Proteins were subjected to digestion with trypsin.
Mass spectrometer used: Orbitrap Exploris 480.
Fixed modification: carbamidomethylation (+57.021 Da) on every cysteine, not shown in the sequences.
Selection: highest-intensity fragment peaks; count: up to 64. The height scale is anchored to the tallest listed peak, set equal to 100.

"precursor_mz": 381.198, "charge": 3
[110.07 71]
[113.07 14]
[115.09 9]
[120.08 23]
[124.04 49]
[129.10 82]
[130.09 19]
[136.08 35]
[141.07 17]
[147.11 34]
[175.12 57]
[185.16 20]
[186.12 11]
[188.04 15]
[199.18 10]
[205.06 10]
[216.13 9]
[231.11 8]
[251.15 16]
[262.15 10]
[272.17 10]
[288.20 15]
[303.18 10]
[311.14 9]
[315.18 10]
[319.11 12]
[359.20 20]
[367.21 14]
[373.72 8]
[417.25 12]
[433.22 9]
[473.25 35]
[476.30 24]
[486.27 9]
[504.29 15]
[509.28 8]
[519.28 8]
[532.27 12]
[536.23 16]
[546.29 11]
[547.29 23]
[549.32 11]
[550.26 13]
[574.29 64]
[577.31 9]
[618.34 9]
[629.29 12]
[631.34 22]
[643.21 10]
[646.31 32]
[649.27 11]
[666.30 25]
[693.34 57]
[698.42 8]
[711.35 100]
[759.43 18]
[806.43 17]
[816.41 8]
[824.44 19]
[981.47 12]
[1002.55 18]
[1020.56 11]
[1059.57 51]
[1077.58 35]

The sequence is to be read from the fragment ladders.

Converting the precursor at m/z 381.198 (3+) to neutral mass gives 1140.572 Da.

Starting from water plus a proton (19.018), the y series reads from the C-terminus:
y1 175.12: +156.10 = R
y2 272.17: +97.05 = P
y3 359.20: +87.03 = S
y4 473.25: +114.05 = N
y5 574.29: +101.04 = T
y6 711.35: +137.06 = H
y7 824.44: +113.09 = L/I
From the last y ion up to MH+: 317.14 = maybe M + W; order not shown

That gives [317.14 Da]LHTNSPR; these steps do not settle the rest. Mass does not tell L from I, so L stands for either.

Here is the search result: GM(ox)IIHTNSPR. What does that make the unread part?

The gap of 317.14 is GM(ox)I, calculated 317.141.
Its calculated mass is 1140.571 Da, and the precursor gives 1140.572.

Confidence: near certain
Peaks accounted for: 711.35 y6, 110.07 imm H, 574.29 y5, 693.34 y6-H2O, 175.12 y1, 473.25 y4, 359.20 y3, 824.44 y7, 141.07 b2-CH4SO, 806.43 y7-H2O, 504.29 b5-CH4SO, 1020.56 y9-CH4SO, 205.06 b2, 272.17 y2